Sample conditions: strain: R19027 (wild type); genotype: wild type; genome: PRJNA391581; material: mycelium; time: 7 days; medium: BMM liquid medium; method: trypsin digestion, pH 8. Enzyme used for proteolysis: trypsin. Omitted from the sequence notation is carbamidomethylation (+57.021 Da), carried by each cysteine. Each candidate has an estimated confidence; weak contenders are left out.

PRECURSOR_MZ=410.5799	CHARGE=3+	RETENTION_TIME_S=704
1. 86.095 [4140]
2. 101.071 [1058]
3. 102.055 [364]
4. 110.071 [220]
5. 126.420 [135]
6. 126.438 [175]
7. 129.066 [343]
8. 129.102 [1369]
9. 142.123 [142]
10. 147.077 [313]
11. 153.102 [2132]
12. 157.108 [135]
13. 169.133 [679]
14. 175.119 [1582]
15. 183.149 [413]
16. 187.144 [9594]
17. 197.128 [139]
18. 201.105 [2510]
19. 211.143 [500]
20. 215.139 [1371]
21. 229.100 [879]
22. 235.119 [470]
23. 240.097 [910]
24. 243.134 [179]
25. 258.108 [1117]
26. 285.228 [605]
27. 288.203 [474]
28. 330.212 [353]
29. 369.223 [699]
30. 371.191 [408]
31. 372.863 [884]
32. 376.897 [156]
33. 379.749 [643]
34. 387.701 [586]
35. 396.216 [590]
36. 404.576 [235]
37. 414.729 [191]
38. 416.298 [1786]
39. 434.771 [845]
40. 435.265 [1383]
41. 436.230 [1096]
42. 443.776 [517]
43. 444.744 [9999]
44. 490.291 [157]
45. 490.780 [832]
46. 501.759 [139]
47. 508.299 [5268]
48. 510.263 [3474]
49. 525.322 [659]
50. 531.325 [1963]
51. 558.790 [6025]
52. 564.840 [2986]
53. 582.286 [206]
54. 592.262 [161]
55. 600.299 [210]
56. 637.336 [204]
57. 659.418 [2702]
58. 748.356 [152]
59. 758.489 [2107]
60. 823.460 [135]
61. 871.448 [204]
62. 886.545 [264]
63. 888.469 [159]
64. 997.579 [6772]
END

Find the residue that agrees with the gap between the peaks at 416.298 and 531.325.
The interval measures 115.027 and matches aspartate (D), residue mass 115.027.

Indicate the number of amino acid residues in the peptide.
It has 10 residues.

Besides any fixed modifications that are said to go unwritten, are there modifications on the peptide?
Negative.

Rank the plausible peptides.
TLEQVKDKIR [99%]

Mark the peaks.
175.119 y_1
288.203 y_2
416.298 y_3
531.325 y_4
659.418 y_5
330.212 y_5^2
758.489 y_6
379.749 y_6^2
886.545 y_7
443.776 y_7^2
508.299 y_8^2
564.840 y_9^2
376.897 y_9^3
215.139 b_2
157.108 y_1-H2O
434.771 y_7-H2O^2
435.265 y_7-NH3^2
997.579 y_8-H2O
197.128 b_2-H2O
187.144 a_2
404.576 parent-H2O^3
240.097 int. EQ-H2O
243.134 int. LE
258.108 int. EQ
371.191 int. LEQ
86.095 imm. L/I
101.071 imm. Q
102.055 imm. E